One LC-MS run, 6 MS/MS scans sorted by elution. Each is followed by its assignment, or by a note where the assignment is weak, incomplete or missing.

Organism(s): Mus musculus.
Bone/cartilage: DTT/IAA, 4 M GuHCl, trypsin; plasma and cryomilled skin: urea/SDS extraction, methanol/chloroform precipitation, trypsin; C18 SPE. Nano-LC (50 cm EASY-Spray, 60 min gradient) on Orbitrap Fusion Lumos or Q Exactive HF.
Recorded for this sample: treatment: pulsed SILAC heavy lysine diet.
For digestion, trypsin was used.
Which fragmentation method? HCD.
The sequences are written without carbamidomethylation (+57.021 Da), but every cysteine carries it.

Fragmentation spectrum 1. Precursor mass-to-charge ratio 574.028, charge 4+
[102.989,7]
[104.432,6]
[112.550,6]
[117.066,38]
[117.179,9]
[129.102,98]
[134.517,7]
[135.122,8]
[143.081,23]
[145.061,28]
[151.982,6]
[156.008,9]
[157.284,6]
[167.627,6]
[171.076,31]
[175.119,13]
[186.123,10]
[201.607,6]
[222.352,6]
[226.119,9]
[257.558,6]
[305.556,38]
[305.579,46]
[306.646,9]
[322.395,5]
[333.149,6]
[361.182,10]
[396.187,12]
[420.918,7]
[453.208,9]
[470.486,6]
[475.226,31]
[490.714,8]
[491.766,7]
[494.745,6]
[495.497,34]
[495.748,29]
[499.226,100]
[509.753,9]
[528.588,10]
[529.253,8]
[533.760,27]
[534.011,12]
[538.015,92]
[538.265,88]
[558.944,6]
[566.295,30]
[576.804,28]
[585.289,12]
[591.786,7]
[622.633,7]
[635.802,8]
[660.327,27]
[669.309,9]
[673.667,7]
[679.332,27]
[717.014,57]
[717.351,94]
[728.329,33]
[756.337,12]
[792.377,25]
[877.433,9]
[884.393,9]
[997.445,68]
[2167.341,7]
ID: GSP[Oxidation]GPQGIKGESGKP[Oxidation]GASGHNGER 65%
Neutral mass: 2292.083 Da
Assigned peaks: y10 2+ = 499.226; y22 3+ M+1 = 717.351; y22 4+ = 538.015; y22 4+ M+1 = 538.265; y10 = 997.445; y22 3+ = 717.014; a2 = 117.066; y15 2+ = 728.329; y4 = 475.226; internal P[Oxidation]G = 171.076; internal P[Oxidation]GPQGI = 566.295; b2 = 145.061; y20 3+ = 660.327; y21 3+ = 679.332; y16 2+ = 792.377; internal P[Oxidation]G-CO = 143.081; y1 = 175.119; y18 3+ = 585.289; y7 = 756.337; internal P[Oxidation]GPQ = 396.187; y16 3+ = 528.588; y3 = 361.182; internal KG = 186.123; y21 4+ = 509.753; internal PQ = 226.119; y9 = 884.393; y18 2+ = 877.433; y5 2+ = 306.646; internal P[Oxidation]GPQG = 453.208; y6 = 669.309; y10-NH3 2+ = 490.714; y12 2+ = 591.786; y10 3+ = 333.149

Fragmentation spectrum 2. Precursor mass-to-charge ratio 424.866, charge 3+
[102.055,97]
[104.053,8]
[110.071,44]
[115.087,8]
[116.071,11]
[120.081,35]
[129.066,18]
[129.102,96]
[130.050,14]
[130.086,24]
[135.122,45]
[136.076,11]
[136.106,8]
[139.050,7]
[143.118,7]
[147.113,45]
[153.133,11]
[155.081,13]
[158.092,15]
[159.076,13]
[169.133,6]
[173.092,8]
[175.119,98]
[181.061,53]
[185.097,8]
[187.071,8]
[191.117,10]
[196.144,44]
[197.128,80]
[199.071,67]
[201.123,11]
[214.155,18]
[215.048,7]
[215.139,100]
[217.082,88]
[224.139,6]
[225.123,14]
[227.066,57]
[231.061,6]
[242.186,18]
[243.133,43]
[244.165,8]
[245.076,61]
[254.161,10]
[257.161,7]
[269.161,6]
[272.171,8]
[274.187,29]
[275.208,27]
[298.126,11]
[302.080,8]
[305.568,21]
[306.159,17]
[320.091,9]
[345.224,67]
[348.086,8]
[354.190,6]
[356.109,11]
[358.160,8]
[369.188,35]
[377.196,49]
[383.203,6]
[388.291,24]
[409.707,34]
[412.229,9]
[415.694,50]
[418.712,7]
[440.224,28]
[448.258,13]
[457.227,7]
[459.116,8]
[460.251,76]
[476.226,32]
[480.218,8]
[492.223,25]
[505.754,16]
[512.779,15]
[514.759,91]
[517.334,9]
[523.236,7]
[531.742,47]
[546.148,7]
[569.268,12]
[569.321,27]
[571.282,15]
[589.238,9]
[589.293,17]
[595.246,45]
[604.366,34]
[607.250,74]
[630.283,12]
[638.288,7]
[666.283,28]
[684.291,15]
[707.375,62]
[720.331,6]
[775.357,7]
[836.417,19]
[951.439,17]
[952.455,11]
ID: EDPRDAEDAVR 99%
Monoisotopic mass: 1271.5742 Da
Bonds covered: 7 of 10
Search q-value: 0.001
Protein match: Serine/arginine-rich splicing factor 7 (Srsf7, Q8BL97)
Location: 84-94
Neutral mass: 1271.576 Da
Peptide ends: one end was not made by the enzyme
Assigned peaks: y1 = 175.119; a1 = 102.055; y9 2+ = 514.759; a2 = 217.082; y4 = 460.251; y3 = 345.224; b2 = 245.076; b2-H2O = 227.066; b5-H2O = 595.246; internal DPR = 369.188; y2 = 274.187; internal PRDA = 440.224; b6-H2O = 666.283; y5 = 589.293; y9-H2O 2+ = 505.754; y1-NH3 = 158.092; b6 = 684.291; y5-H2O = 571.282; internal PRDAE = 569.268; b5-H2O 2+ = 298.126; b4-H2O = 480.218; y8-H2O 2+ = 457.227; y7 = 775.357; y2-NH3 = 257.161

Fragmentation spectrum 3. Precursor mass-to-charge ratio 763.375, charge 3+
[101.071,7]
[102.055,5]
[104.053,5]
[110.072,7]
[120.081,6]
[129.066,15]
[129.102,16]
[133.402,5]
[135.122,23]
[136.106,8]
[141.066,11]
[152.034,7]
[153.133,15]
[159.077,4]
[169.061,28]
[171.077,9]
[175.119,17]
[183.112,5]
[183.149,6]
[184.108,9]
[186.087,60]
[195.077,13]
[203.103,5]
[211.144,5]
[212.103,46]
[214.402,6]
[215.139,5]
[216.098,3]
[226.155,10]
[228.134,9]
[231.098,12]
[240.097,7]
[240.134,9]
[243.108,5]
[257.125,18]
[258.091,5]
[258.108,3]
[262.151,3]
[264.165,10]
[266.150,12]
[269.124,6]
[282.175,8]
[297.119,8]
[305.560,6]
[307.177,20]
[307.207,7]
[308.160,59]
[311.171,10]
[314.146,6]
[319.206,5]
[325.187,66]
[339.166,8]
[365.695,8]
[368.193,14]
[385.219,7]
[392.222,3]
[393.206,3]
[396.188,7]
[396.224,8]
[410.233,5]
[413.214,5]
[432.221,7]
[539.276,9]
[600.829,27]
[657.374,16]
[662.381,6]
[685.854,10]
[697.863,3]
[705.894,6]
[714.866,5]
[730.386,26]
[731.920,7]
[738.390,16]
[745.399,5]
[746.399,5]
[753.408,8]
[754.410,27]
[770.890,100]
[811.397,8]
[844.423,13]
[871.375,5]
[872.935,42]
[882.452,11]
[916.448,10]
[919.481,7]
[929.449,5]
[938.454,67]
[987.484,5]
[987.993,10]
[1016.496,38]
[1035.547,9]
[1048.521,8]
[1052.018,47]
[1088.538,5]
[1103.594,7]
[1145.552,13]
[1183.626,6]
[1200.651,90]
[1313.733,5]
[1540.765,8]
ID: GQAGVMGFP[Oxidation]GPKGTAGEP[Oxidation]GKAGER 75%
Neutral mass: 2287.103 Da
Assigned peaks: y16 2+ = 770.890; y19 2+ = 938.454; b2 = 186.087; y22 2+ = 1052.018; y18 2+ = 872.935; y21 2+ = 1016.496; b2-NH3 = 169.061; y7 = 730.386; b3 = 257.125; y1 = 175.119; internal AG = 129.066; y17 2+ = 844.423; y12 = 1145.552; internal GT-H2O = 141.066; y14 2+ = 685.854; y9 = 916.448; y20 2+ = 987.993; internal PK = 226.155; internal AGV = 228.134; internal P[Oxidation]G = 171.077; b4-NH3 = 297.119; internal P[Oxidation]GPK = 396.224; y7 2+ = 365.695; y16 = 1540.765; a5 = 385.219; b3-NH3 = 240.097; b5-NH3 = 396.188; imm Q = 101.071; y4 = 432.221; imm F = 120.081; b4 = 314.146; y19-H2O 2+ = 929.449; b5 = 413.214; y11 = 1088.538; y10 = 987.484; imm M = 104.053; imm E = 102.055; internal GT = 159.077; internal AGE = 258.108

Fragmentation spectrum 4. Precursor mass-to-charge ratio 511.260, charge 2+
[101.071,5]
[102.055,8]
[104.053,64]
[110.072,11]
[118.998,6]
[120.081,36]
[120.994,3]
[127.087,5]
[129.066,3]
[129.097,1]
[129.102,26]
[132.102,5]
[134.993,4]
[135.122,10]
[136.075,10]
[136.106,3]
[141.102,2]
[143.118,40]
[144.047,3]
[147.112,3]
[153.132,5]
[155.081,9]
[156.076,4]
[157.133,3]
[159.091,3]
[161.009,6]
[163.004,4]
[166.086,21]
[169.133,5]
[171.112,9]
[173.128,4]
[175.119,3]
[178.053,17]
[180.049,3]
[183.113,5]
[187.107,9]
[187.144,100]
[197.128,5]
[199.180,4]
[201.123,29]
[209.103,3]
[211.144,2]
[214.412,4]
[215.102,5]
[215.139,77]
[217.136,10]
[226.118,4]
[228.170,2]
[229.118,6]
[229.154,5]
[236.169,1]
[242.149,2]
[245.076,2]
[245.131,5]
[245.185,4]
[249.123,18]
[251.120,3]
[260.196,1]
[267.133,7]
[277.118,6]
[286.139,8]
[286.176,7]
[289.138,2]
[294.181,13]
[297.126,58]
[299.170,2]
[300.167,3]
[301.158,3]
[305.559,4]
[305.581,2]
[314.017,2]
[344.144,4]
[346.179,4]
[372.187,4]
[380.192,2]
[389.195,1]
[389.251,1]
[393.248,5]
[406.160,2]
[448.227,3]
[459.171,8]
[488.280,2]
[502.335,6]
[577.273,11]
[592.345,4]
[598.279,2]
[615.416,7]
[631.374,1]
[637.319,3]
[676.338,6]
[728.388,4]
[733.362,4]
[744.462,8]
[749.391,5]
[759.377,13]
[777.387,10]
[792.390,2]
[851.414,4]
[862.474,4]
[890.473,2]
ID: GLDVEDVKF 60%
Neutral mass: 1020.505 Da
Assigned peaks: a2 = 143.118; imm F = 120.081; y1 = 166.086; y2 = 294.181; b2 = 171.112; b3 = 286.139; imm E = 102.055; y3 = 393.248; y7 = 851.414; y5 = 637.319

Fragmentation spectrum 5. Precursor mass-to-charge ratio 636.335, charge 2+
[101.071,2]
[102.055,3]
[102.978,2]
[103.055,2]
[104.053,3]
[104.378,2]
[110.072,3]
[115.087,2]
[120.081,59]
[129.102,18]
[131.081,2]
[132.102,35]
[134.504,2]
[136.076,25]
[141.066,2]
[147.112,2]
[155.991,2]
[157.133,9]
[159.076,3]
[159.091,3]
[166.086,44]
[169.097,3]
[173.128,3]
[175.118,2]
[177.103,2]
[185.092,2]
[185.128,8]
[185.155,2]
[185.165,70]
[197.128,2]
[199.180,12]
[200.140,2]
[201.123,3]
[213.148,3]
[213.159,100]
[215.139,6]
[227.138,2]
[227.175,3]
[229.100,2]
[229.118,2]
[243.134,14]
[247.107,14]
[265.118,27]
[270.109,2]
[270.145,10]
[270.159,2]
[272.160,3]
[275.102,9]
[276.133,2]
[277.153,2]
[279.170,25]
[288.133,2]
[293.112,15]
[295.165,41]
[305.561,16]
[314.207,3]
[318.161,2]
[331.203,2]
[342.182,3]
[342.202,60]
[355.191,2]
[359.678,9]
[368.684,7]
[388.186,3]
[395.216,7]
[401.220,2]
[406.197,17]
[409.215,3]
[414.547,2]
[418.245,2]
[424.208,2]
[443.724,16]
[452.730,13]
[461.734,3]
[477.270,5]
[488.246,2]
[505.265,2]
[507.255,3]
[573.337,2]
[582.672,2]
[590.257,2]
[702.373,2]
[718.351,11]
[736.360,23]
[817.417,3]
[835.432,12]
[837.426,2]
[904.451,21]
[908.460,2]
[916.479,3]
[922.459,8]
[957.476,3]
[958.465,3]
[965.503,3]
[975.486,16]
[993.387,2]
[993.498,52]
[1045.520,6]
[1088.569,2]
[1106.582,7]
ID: KGSSFQTVSALF 99%
Monoisotopic mass: 1270.6558 Da
Bonds covered: 7 of 11
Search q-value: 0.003
Neutral mass: 1270.655 Da
Peptide ends: one end was not made by the enzyme
Assigned peaks: imm F = 120.081; b10 = 993.498; y1 = 166.086; y2 = 279.170; b7 = 736.360; b9-H2O = 904.451; b10-H2O = 975.486; b9-H2O 2+ = 452.730; b8 = 835.432; b7-H2O = 718.351; b7-H2O 2+ = 359.678; b9 = 922.459; b7 2+ = 368.684; b11 = 1106.582; internal SAL = 272.160; b2-NH3 = 169.097; b8-H2O 2+ = 409.215; b9 2+ = 461.734; a10 = 965.503; b5 = 507.255; b8-H2O = 817.417; b10-H2O 2+ = 488.246; imm Q = 101.071; b11-H2O = 1088.569; b6 2+ = 318.161

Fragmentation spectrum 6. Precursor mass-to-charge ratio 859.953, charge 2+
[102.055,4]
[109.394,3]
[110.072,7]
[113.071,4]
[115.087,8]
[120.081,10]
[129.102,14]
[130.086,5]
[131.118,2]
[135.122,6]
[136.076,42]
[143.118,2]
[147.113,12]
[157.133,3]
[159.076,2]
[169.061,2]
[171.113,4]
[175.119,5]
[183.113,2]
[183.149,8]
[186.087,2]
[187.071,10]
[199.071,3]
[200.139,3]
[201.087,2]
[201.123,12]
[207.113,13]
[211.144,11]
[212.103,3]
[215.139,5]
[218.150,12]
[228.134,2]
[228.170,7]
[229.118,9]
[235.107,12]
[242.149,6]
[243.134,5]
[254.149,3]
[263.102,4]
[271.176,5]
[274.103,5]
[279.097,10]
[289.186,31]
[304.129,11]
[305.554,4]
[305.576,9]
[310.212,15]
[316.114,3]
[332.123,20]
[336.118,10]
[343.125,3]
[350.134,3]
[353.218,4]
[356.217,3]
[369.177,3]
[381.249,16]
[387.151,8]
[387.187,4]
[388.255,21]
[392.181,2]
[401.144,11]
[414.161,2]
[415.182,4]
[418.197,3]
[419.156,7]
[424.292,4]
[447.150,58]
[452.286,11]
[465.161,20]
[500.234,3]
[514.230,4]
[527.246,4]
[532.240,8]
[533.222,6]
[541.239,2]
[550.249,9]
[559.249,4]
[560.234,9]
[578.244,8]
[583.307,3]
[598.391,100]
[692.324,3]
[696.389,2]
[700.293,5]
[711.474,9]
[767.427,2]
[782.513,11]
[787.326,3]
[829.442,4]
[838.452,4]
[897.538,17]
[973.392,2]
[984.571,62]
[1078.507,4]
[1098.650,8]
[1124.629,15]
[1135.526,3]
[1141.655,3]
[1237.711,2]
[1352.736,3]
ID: EGYDLRSDAIPIVAAK at M+1 90%
Monoisotopic mass: 1716.9046 Da
Bonds covered: 13 of 15
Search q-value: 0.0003
Protein match: Nebulin (Neb, A0A571BF58)
Location: 3492-3507
Neutral mass: 1717.891 Da (M+1 peak)
Assigned peaks: y6 = 598.391; y10 = 984.571; b4-H2O = 447.150; imm Y = 136.076; y3 = 289.186; y4 = 388.255; b3-H2O = 332.123; b4 = 465.161; y9 = 897.538; internal PIVA = 381.249; internal PIV = 310.212; y1-H2O = 129.102; y1 = 147.113; y2-NH3 = 201.123; y2 = 218.150; y8 = 782.513; internal PIVAA = 452.286; internal IP = 211.144; b2 = 187.071; internal GYD = 336.118; internal YD = 279.097; internal DL = 229.118; y7 = 711.474; a5 = 550.249; b5-H2O = 560.234; internal IP-CO = 183.149; b5 = 578.244; internal VAA = 242.149; internal SDA = 274.103; y1-NH3 = 130.086; y3-H2O = 271.176; internal SDAI = 387.187; a1 = 102.055; internal VA = 171.113; b3 = 350.134; y2-H2O = 200.139; b2-H2O = 169.061; a2 = 159.076; internal YDL = 392.181; internal VA-CO = 143.118